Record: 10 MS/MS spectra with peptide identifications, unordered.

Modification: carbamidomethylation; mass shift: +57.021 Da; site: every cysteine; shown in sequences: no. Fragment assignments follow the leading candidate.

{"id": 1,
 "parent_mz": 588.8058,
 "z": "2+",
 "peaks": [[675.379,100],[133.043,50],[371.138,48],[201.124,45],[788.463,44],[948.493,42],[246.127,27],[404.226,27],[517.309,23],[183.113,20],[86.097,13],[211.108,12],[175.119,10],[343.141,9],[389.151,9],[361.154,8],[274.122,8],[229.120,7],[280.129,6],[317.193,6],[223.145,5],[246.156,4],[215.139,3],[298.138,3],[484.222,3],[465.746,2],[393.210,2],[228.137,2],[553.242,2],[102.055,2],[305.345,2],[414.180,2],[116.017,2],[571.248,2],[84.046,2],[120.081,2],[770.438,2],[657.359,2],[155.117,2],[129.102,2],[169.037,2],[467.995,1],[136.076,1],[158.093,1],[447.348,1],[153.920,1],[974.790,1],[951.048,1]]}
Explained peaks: {"y7": 675.379, "immonium C(cam)": 133.043, "b3-H2O": 371.138, "a2": 201.124, "y8": 788.463, "y9": 948.493, "int. CL-CO": 246.127, "y4": 404.226, "y5": 517.309, "immonium L/I": 86.097, "b2-H2O": 211.108, "y1": 175.119, "b3": 389.151, "a3": 361.154, "int. CL": 274.122, "b2": 229.120, "y3": 317.193, "y2": 246.156, "b4-H2O": 484.222, "y9-H2O 2+": 465.746, "a1": 102.055, "immonium E-H2O": 84.046, "y1-NH3": 158.093}
Proposed peptides:
- EVCLSAISAAR 99%

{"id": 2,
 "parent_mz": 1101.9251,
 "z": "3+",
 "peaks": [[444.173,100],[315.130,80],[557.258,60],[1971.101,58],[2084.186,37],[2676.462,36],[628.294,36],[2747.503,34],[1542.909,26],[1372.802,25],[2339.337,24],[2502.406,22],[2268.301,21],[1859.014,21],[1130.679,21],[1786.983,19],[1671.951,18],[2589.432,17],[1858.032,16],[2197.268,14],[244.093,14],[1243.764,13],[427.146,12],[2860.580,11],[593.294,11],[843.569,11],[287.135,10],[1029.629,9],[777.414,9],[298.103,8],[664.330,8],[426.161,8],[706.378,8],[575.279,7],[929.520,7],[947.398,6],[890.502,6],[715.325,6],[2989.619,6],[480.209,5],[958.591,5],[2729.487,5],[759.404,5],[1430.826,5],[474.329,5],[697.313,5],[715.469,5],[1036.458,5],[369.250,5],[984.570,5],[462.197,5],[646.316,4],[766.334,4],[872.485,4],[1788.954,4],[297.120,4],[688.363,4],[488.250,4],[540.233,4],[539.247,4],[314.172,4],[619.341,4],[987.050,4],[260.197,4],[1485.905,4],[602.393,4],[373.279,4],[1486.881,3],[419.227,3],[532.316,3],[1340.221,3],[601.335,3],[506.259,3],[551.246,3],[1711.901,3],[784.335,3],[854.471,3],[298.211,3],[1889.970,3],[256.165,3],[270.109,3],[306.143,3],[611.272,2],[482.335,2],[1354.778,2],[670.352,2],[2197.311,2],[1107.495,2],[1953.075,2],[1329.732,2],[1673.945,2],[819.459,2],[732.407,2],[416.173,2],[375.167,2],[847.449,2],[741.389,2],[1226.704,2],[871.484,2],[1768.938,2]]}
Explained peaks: {"b4": 444.173, "b3": 315.130, "b5": 557.258, "y18": 1971.101, "y19": 2084.186, "y25": 2676.462, "b6": 628.294, "y26": 2747.503, "y14": 1542.909, "y12": 1372.802, "y22": 2339.337, "y23": 2502.406, "y21": 2268.301, "y10": 1130.679, "y16": 1786.983, "y15": 1671.951, "y24": 2589.432, "y17": 1858.032, "y20": 2197.268, "b2": 244.093, "y11": 1243.764, "b4-NH3": 427.146, "y27": 2860.580, "y7": 843.569, "a3": 287.135, "y9": 1029.629, "b3-NH3": 298.103, "b4-H2O": 426.161, "y17 2+": 929.520, "b7": 715.325, "y28": 2989.619, "y8": 958.591, "y26-H2O": 2729.487, "y4": 474.329, "b7-H2O": 697.313, "y6": 715.469, "b10": 1036.458, "int. AALI": 369.250, "b3-H2O": 297.120, "b5-NH3": 540.233, "b5-H2O": 539.247, "int. AEL": 314.172, "y2": 260.197, "y13": 1485.905, "y5": 602.393, "y3": 373.279, "int. YAAL": 419.227, "int. ALI": 298.211, "int. AAL": 256.165, "int. YAA": 306.143, "b6-NH3": 611.272, "b11": 1107.495, "y18-H2O": 1953.075, "y25-H2O 2+": 1329.732}
Proposed peptides:
- [Acetyl]-SNAELASSYAALILADEGIEITADKLQTLIK 99%

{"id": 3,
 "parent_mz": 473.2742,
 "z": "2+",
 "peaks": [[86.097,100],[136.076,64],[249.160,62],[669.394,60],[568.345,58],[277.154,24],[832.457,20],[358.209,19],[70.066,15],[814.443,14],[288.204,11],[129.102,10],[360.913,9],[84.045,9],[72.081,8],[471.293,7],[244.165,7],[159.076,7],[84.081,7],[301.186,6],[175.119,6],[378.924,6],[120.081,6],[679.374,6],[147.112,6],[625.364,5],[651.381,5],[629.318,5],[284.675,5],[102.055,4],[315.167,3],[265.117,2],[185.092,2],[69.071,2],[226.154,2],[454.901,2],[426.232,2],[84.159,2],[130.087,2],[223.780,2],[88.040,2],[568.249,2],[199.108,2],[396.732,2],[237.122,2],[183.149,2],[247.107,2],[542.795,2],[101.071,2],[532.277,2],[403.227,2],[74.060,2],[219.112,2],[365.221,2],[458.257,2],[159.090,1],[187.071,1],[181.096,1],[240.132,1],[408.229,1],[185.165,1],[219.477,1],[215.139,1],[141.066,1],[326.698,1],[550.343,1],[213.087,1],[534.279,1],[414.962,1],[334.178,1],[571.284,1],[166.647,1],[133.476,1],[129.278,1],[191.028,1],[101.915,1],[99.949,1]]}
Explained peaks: {"immonium L/I": 86.097, "immonium Y": 136.076, "a2": 249.160, "y7": 669.394, "y6": 568.345, "b2": 277.154, "y8": 832.457, "y4": 358.209, "immonium P": 70.066, "y8-H2O": 814.443, "y1-H2O": 129.102, "y5": 471.293, "y2": 244.165, "immonium K-NH3": 84.081, "y3": 301.186, "y1": 147.112, "y7-H2O": 651.381, "y6 2+": 284.675, "int. YT": 265.117, "y2-H2O": 226.154, "y1-NH3": 130.087, "int. TP": 199.108, "int. YT-CO": 237.122, "int. YT-H2O": 247.107, "immonium T": 74.060, "int. TP-H2O": 181.096}
Proposed peptides:
- IYTPLGGPK 99%

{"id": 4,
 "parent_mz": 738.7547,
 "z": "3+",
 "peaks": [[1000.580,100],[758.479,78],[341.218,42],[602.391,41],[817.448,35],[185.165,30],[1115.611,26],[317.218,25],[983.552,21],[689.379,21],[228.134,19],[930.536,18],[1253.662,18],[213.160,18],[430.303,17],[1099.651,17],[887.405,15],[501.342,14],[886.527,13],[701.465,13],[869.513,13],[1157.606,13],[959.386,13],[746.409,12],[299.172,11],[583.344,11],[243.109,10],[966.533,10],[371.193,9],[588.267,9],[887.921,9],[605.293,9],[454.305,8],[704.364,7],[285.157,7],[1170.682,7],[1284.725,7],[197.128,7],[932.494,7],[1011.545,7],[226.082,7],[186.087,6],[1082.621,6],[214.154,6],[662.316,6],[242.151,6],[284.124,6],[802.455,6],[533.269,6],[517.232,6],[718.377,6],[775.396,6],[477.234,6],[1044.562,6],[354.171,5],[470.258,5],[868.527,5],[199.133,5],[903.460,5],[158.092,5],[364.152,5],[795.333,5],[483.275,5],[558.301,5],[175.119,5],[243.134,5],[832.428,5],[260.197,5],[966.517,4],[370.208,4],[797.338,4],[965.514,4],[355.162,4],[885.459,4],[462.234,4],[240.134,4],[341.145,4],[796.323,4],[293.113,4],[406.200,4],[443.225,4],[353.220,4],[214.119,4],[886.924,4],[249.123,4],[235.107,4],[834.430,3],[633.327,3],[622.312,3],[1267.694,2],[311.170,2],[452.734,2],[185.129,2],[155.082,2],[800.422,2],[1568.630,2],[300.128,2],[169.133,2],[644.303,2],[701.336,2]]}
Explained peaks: {"y10": 1000.580, "y8": 758.479, "b3": 341.218, "y6": 602.391, "b7": 817.448, "a2": 185.165, "b10": 1115.611, "y3": 317.218, "y10-NH3": 983.552, "int. VQ": 228.134, "b8": 930.536, "b2": 213.160, "y4": 430.303, "y11": 1099.651, "y5": 501.342, "y9": 886.527, "y7": 701.465, "y9-NH3": 869.513, "b6": 746.409, "int. ALN": 299.172, "b5": 583.344, "int. NQ": 243.109, "int. QIE": 371.193, "b4": 454.305, "int. NAV": 285.157, "y12": 1170.682, "y13": 1284.725, "int. NA": 186.087, "y11-NH3": 1082.621, "int. QI-CO": 214.154, "int. QI": 242.151, "int. IEYA": 477.234, "b9": 1044.562, "int. VQIE": 470.258, "y9-H2O": 868.527, "int. NA-CO": 158.092, "int. EYA": 364.152, "int. IE": 243.134, "y2": 260.197, "int. ALNA": 370.208, "int. YALN": 462.234, "int. EY": 293.113, "int. IEY": 406.200, "int. VN": 214.119, "int. YA": 235.107, "y13-NH3": 1267.694, "int. AL": 185.129, "b7-NH3": 800.422, "int. NQG": 300.128}
Proposed peptides:
- LVQIEYALNAVNQGVTALGIK 99%

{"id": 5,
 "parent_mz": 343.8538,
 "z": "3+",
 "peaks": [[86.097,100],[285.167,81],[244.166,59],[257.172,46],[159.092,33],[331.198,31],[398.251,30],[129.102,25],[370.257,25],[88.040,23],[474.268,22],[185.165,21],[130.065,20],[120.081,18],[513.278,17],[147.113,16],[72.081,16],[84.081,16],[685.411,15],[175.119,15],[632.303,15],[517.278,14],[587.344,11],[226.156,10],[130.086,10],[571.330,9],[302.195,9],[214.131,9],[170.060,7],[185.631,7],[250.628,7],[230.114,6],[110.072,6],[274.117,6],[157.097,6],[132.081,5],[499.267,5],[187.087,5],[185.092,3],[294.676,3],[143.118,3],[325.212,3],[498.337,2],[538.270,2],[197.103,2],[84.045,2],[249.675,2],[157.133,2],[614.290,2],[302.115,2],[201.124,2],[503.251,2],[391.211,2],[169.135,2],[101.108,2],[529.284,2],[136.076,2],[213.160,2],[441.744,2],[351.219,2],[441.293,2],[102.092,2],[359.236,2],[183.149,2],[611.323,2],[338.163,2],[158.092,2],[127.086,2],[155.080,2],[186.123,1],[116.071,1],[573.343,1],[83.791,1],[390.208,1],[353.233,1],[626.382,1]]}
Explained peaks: {"immonium L/I": 86.097, "b3": 285.167, "y2": 244.166, "a3": 257.172, "immonium W": 159.092, "y3": 331.198, "b4": 398.251, "y1-H2O": 129.102, "a4": 370.257, "immonium D": 88.040, "b5": 513.278, "y1": 147.113, "immonium K-NH3": 84.081, "y5": 632.303, "y4": 517.278, "y2-H2O": 226.156, "y1-NH3": 130.086, "b2": 214.131, "y4-NH3 2+": 250.628, "int. WS": 274.117, "y3-H2O 2+": 157.097, "y4-H2O": 499.267, "int. SP": 185.092, "b2-NH3": 197.103, "y5-H2O": 614.290, "int. DW": 302.115, "immonium K": 101.108}
Proposed peptides:
- RGAIDWSPK 99%

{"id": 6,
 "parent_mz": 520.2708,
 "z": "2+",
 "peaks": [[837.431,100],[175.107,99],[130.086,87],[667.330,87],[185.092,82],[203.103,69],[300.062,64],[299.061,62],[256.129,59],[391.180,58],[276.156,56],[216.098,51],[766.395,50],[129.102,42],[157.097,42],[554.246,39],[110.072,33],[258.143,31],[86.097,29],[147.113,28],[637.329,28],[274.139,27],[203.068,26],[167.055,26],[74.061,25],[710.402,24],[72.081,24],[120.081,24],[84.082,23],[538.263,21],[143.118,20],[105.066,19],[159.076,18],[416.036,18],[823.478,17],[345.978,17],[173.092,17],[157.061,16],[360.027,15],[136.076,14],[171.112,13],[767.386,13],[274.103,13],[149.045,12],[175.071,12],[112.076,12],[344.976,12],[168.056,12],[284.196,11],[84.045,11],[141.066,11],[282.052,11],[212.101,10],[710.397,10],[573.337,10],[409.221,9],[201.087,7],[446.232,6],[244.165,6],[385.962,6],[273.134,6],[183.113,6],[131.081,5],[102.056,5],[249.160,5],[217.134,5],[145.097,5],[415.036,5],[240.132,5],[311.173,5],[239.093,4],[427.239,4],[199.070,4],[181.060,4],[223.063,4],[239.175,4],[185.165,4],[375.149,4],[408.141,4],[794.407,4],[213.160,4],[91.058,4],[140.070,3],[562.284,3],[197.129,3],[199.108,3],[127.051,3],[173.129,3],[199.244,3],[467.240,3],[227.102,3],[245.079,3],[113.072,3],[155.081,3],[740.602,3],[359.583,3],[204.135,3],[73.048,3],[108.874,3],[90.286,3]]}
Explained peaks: {"y7": 837.431, "a2": 175.107, "y1-NH3": 130.086, "y5": 667.330, "b2-H2O": 185.092, "b2": 203.103, "b3-H2O": 256.129, "y3": 391.180, "y2": 276.156, "y6": 766.395, "y1-H2O": 129.102, "y4": 554.246, "y2-H2O": 258.143, "immonium L/I": 86.097, "y1": 147.113, "b3": 274.139, "a1": 74.061, "immonium V": 72.081, "immonium K-NH3": 84.082, "int. AV-CO": 143.118, "int. TA": 173.092, "immonium Y": 136.076, "int. AV": 171.112, "int. AVL": 284.196, "immonium E-H2O": 84.045, "immonium E": 102.056, "int. TA-CO": 145.097, "int. VL-CO": 185.165, "int. YDE": 408.141, "int. VL": 213.160, "int. DE": 245.079, "int. TA-H2O": 155.081}
Proposed peptides:
- TTAVLYDEK 99%

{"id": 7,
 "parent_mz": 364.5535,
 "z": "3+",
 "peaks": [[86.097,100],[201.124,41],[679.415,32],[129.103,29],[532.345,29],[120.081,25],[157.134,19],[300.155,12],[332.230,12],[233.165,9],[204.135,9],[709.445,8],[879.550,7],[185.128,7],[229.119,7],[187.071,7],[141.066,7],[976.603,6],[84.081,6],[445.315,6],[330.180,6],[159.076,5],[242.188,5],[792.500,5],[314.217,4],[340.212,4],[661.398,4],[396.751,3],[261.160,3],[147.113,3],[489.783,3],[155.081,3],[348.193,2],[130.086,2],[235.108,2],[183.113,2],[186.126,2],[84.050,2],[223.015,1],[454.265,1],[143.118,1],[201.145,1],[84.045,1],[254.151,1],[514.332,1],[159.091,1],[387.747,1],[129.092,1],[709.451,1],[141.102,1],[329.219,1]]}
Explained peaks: {"immonium L/I": 86.097, "int. SL": 201.124, "y6": 679.415, "y1-H2O": 129.103, "y5": 532.345, "immonium F": 120.081, "a2": 157.134, "b3": 300.155, "y3": 332.230, "int. LF-CO": 233.165, "y2": 204.135, "b2": 185.128, "int. DL": 229.119, "int. AD": 187.071, "immonium K-NH3": 84.081, "y4": 445.315, "int. LFS-H2O": 330.180, "int. AD-CO": 159.076, "int. LK": 242.188, "y7": 792.500, "y3-H2O": 314.217, "y6 2+": 340.212, "y6-H2O": 661.398, "y7 2+": 396.751, "int. LF": 261.160, "y1": 147.113, "y9 2+": 489.783, "int. LFS": 348.193, "y1-NH3": 130.086, "int. FS": 235.108, "int. SL-H2O": 183.113, "y2-H2O": 186.126, "y8 2+": 454.265, "y5-H2O": 514.332, "y7-H2O 2+": 387.747, "int. SLK": 329.219}
Proposed peptides:
- LADLFSLKGK 99%

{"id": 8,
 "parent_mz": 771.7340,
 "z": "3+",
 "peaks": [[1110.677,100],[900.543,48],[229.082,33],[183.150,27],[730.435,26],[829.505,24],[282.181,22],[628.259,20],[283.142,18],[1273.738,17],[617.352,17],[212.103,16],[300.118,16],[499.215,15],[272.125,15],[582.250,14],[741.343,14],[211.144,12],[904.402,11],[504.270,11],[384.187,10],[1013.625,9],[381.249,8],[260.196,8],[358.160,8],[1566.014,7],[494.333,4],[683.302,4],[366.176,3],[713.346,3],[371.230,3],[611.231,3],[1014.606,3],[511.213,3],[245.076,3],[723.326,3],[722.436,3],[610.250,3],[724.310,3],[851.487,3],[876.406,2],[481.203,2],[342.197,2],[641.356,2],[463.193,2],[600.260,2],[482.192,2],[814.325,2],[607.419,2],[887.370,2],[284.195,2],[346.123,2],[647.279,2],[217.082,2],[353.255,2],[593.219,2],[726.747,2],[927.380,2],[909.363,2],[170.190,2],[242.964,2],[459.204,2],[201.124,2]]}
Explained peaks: {"y10": 1110.677, "y8": 900.543, "b2": 229.082, "int. PI-CO": 183.150, "y6": 730.435, "y7": 829.505, "int. PIA": 282.181, "int. PNATDE": 628.259, "int. APN": 283.142, "y11": 1273.738, "y5": 617.352, "int. PN": 212.103, "b3": 300.118, "int. PNATD": 499.215, "a3": 272.125, "b6": 582.250, "int. PI": 211.144, "y4": 504.270, "int. PNAT": 384.187, "y9": 1013.625, "int. PIAV": 381.249, "y2": 260.196, "int. DEL": 358.160, "int. PIAVL": 494.333, "b7": 683.302, "y3-H2O": 371.230, "b5": 511.213, "int. DE": 245.076, "int. PIAVLI": 607.419, "int. IAV": 284.195, "int. TDE": 346.123, "int. TD": 217.082, "b9": 927.380, "b9-H2O": 909.363}
Proposed peptides:
- [Acetyl]-ADAPNATDELYPIAVLIDELK 99%

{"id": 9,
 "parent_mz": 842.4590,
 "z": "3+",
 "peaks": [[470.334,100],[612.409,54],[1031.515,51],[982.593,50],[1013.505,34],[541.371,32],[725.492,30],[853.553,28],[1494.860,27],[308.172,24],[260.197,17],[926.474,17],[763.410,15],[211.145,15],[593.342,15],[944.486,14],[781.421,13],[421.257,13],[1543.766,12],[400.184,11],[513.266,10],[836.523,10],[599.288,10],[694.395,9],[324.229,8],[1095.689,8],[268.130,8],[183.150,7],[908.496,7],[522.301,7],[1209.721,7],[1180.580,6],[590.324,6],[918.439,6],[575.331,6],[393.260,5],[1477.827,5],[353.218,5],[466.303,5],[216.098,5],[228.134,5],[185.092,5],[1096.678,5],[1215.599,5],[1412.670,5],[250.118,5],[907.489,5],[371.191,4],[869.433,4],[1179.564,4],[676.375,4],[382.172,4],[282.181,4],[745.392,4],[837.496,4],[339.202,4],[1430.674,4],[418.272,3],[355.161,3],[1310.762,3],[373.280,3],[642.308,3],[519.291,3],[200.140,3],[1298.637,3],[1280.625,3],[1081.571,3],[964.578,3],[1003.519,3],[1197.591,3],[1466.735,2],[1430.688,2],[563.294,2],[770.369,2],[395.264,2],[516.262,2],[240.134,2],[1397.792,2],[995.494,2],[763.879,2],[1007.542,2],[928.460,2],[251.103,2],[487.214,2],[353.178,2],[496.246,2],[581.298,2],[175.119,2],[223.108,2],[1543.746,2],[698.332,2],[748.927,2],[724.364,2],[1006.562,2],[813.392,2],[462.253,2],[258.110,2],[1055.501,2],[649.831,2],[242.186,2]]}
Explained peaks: {"y4": 470.334, "y6": 612.409, "b10": 1031.515, "y9": 982.593, "b10-H2O": 1013.505, "y5": 541.371, "y7": 725.492, "y8": 853.553, "y14": 1494.860, "b3": 308.172, "y2": 260.197, "b9-H2O": 926.474, "b8-H2O": 763.410, "int. PL": 211.145, "b6": 593.342, "b9": 944.486, "b8": 781.421, "b4": 421.257, "b15": 1543.766, "int. PSTN": 400.184, "int. PSTNL": 513.266, "y8-NH3": 836.523, "b7": 694.395, "int. PLI": 324.229, "int. PL-CO": 183.150, "b5": 522.301, "y11": 1209.721, "b6-H2O": 575.331, "a4": 393.260, "y14-NH3": 1477.827, "int. LAAP": 353.218, "int. TN": 216.098, "int. NL": 228.134, "int. SP": 185.092, "b12": 1215.599, "b14-H2O": 1412.670, "y17-H2O 2+": 907.489, "int. LEQ": 371.191, "b7-H2O": 676.375, "int. APL": 282.181, "y12": 1310.762, "y3": 373.280, "int. PSTNLE": 642.308, "int. NL-CO": 200.140, "b13-H2O": 1298.637, "y9-H2O": 964.578, "a10": 1003.519, "b12-H2O": 1197.591, "b14": 1430.688, "int. APLI": 395.264, "b10 2+": 516.262, "int. AAP": 240.134, "y13": 1397.792, "b15-NH3 2+": 763.879, "int. SY": 251.103, "int. SY-CO": 223.108, "int. EQ": 258.110, "y2-H2O": 242.186}
Proposed peptides:
- IGHITATSYSPSTNLEQLAAPLIK 99%

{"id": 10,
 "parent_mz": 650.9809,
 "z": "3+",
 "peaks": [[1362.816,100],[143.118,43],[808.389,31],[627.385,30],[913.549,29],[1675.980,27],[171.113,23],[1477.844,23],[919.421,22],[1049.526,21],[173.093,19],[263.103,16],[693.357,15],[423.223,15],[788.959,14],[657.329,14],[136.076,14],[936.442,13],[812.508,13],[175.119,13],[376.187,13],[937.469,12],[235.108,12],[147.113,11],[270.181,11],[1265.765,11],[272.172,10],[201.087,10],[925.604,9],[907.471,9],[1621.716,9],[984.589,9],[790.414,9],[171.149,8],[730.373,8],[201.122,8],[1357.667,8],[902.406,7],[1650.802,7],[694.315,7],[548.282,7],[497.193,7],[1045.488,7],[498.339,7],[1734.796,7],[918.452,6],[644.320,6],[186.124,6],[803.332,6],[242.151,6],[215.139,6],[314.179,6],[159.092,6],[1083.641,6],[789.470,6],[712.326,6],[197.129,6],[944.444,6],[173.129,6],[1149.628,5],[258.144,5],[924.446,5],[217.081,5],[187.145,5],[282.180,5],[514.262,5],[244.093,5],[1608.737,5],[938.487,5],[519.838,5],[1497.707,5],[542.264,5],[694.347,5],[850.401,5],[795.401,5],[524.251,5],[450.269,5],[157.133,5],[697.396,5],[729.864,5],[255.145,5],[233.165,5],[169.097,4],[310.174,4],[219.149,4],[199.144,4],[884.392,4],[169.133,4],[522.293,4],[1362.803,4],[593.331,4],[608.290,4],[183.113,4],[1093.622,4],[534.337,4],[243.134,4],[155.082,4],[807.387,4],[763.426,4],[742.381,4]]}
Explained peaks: {"y7": 808.389, "y8-NH3": 919.421, "y9": 1049.526, "a2": 173.093, "y6": 693.357, "y3": 423.223, "y8": 936.442, "y1": 147.113, "b2": 201.087, "b10": 902.406, "b9": 803.332, "y2-H2O": 258.144, "a7": 514.262, "b7": 542.264, "b7-H2O": 524.251, "b10-H2O": 884.392, "y4": 522.293}
Proposed peptides:
- AEGGGGITCVLQDGNVFEK 99%

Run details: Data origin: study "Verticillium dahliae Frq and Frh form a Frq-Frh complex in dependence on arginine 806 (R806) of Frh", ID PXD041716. In terms of species, the sample is from Verticillium dahliae JR2. Digestion: trypsin. Which instrument? Q Exactive HF. These are deconvoluted peaks, so an ion of higher charge, the precursor included, can appear at its 1+ m/z.